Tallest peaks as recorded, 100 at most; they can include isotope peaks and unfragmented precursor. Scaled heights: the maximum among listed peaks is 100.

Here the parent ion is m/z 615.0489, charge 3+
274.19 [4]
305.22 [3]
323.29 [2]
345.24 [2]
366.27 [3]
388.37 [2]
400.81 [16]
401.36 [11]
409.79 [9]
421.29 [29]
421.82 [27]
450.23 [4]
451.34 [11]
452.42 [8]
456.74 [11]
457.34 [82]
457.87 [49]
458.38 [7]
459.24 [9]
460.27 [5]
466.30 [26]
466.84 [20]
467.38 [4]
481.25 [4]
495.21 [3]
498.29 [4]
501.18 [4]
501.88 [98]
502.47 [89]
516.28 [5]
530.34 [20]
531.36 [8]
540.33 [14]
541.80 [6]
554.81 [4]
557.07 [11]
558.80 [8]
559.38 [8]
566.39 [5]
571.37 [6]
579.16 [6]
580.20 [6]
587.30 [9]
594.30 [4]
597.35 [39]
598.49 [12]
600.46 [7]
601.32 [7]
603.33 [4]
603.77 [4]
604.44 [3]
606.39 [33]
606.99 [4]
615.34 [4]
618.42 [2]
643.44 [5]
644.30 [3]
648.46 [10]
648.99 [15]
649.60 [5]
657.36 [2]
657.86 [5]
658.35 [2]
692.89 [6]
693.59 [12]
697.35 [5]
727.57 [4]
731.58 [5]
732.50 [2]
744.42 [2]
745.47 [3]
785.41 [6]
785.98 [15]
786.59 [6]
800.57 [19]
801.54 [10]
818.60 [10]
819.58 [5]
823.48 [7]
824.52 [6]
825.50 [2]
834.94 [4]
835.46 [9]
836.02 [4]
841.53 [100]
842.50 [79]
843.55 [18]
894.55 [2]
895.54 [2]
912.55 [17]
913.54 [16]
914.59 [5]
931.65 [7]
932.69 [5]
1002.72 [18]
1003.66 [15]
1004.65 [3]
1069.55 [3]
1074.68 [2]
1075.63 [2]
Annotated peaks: 274.19 = y2+ +VR, 345.24 = y3+ +A, 459.24 = y4+ +N, 530.34 = y5+ +A, 643.44 = y6+ +I, 744.42 = y7+ +T, 841.53 = y8+ +P, 421.29 = y8++, 912.55 = y9+ +A, 456.74 = y9++, 557.07 = y11++ +SI, 618.42 = b3+ +(tmtpro)-ITV, 731.58 = b4+ +L, 818.60 = b5+ +S, 931.65 = b6+ +I, 1002.72 = b7+ +A, 501.88 = b7++, 785.98 = b13++, 835.46 = b14++ +V, 800.57 = b5-H2O+, 648.46 = b10-H2O++, 531.36 = y5+ iso1, 644.30 = y6+ iso1, 732.50 = b4+ iso1, 801.54 = b5-H2O+ iso1, 819.58 = b5+ iso1, 932.69 = b6+ iso1, 1003.66 = b7+ iso1
Likeliest peptide: (tmtpro)-ITVLSIAPTIANAVR
P(correct): 0.99
PTMs: a TMTpro tag on the N-terminus
Molecular formula: C77[13C]7H148N20[15N]2O23
Theoretical neutral mass: 1842.1263 Da
Precursor error: -0.8 ppm
Share of listed intensity explained: 35%
Bond coverage: 12 of 14
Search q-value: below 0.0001
From protein: Ribose-phosphate pyrophosphokinase (prs, A0A291QA31)
Taxon: Streptomyces formicae
Neutral mass: 1842.125 Da
Order not fixed by the main ion series: I1-V3

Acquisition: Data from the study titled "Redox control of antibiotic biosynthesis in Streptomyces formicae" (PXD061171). Sample species: Streptomyces formicae. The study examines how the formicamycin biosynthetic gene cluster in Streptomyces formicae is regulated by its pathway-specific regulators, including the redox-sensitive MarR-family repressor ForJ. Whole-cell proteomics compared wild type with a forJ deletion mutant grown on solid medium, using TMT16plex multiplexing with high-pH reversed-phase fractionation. Conditions of this sample: material: whole-cell biomass; medium: SFM agar; time: 5 days growth. Proteins were cut into peptides with trypsin. Measured on Orbitrap Eclipse (CID). Fragment m/z values are accurate only to about 0.5.